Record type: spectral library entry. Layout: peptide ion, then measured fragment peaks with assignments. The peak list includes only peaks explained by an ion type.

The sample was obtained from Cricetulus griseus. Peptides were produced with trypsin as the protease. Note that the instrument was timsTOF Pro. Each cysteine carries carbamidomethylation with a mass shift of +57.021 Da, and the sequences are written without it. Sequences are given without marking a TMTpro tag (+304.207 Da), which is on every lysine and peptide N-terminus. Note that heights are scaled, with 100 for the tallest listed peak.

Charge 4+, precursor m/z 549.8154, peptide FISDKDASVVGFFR
120.082 100 immonium F
424.287 8 a1
452.281 17 b1
526.278 11 y4
565.366 3 b2
608.311 2 y5-NH3
625.342 18 y5
724.413 4 y6
767.425 3 b4
811.446 5 y7
1314.756 4 b6
Estimated confidence: 99%